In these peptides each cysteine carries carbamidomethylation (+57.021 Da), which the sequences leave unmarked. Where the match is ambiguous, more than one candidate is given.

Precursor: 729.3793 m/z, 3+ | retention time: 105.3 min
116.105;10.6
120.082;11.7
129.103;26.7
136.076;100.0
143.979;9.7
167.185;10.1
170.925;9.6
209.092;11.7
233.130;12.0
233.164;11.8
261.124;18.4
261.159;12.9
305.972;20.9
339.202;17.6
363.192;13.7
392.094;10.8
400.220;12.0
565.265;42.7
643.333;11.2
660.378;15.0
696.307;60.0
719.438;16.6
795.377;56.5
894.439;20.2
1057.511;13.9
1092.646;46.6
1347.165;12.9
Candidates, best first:
- IFITNAIAGDIYVVMAMTDK | 90%
Mods: none
Error: -0.1 ppm
Backbone bonds with an ion: 8 of 19
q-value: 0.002
Source protein: Butyryl-CoA dehydrogenase (bcd2, Q18AQ1)
Taxon: Clostridioides difficile
Order not fixed by the main ion series: I1-F2, I3-A6, I7-I11, A16-M17, T18-K20
What each peak is: 120.082 (Imm-F), 129.103 (y1-H2O), 136.076 (Imm-Y), 233.164 (a2), 261.159 (b2), 363.192 (y3), 400.220 (int. ITNA), 565.265 (y5), 643.333 (b6-NH3), 660.378 (b6), 696.307 (y6), 795.377 (y7), 894.439 (y8), 1057.511 (y9)

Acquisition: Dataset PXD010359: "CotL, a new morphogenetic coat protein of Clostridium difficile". Species: Clostridioides difficile 630. The proteins underwent trypsin digestion. The instrument in this experiment was Q Exactive HF; ions were fragmented by HCD.